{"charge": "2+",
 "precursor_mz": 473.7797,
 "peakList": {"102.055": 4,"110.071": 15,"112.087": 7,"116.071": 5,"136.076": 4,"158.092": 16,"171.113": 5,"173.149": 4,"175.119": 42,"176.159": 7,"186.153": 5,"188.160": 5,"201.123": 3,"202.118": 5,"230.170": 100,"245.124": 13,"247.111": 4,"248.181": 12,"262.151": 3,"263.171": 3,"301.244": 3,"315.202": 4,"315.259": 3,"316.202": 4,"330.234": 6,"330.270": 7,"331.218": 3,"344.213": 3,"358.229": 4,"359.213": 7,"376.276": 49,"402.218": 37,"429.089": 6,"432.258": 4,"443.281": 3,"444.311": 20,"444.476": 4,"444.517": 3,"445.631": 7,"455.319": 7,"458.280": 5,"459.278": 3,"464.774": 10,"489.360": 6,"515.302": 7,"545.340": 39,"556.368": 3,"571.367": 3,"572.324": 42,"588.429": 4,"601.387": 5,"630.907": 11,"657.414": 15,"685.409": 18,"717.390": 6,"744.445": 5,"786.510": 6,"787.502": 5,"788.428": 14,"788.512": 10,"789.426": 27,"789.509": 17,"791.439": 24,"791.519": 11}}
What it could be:
#1 [TMT6plex]-GDIGLSR (prob. 90%)
#2 [TMT6plex]-GDLGLSR (prob. 5%)
These differ only by I and L, which have the same mass.
Modifications: a TMT 6/10/11-plex tag on the N-terminus
Theoretical neutral mass: 945.5446 Da
Measured neutral mass: 945.545 Da
Residues the ladder does not order: G1-D2
Labelled peaks for the first candidate: 112.087 = R-NH3 immonium, 158.092 = y1-NH3, 175.119 = y1, 230.170 = whole tag, 245.124 = y2-NH3, 262.151 = y2, 402.218 = b2, 432.258 = y4, 464.774 = precursor-H2O(2+), 515.302 = b3, 545.340 = y5, 572.324 = b4, 657.414 = a5, 685.409 = b5

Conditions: The sample originates from Rattus norvegicus. Sample details: strain: INS-1E; material: cell lysate; medium: Krebs-Ringer bicarbonate HEPES buffer; multiplexed conditions: high glucose 16.7 mM and low glucose 2.5 mM at 5, 30 and 60 min. Proteolytic enzyme: trypsin. Instrument = LTQ Orbitrap Elite.